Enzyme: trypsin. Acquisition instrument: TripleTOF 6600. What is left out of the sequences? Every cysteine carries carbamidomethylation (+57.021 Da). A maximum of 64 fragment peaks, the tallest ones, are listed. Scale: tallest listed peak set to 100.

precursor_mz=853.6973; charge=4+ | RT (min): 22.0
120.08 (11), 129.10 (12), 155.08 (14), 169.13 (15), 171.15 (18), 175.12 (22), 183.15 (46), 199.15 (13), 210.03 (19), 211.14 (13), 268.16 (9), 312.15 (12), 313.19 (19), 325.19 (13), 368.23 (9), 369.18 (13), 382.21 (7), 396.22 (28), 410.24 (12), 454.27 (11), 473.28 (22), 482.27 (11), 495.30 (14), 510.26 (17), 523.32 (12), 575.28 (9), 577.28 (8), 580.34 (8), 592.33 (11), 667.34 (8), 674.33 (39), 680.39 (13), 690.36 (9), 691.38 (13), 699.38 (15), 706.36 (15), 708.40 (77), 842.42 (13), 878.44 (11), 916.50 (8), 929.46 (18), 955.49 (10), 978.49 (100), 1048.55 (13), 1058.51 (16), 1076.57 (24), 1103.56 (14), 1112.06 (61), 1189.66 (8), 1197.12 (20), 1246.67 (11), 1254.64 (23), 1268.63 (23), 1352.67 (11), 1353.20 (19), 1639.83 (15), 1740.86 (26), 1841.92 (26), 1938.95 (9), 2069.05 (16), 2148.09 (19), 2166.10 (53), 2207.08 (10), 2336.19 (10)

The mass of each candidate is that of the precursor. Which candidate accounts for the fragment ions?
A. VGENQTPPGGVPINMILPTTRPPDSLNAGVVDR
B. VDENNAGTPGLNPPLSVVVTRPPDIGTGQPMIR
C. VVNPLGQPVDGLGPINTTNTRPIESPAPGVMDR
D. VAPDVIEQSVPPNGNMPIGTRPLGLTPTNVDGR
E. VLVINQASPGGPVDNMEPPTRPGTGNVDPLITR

Selected: C, VVNPLGQPVDGLGPINTTNTRPIESPAPGVMDR. The number of matched b and y ions is 2 for A, 1 for B, 28 for C, 3 for D and 1 for E.

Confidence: 0.99
Peak annotations:
  155.08 internal GP
  171.15 a2
  175.12 y1
  183.15 internal PL-CO
  199.15 b2
  211.14 internal PL
  268.16 internal PLG
  313.19 b3
  325.19 internal NPL
  369.18 internal PVDG
  396.22 internal PLGQ
  410.24 b4
  482.27 internal PVDGL
  523.32 b5
  577.28 y5
  580.34 b6
  674.33 y6
  690.36 y19^3+
  691.38 b7-NH3
  708.40 b7
  842.42 y8
  929.46 y9
  978.49 y18^2+
  1058.51 y10
  1076.57 b11
  1103.56 y21-NH3^2+
  1112.06 y21^2+
  1189.66 b12
  1197.12 y23^2+
  1246.67 b13
  1254.64 y24^2+
  1268.63 y12
  1352.67 y26^2+
  1639.83 y15
  1740.86 y16
  1841.92 y17
  1938.95 y18-NH3
  2069.05 y19
  2148.09 y20-H2O
  2166.10 y20
  2336.19 y22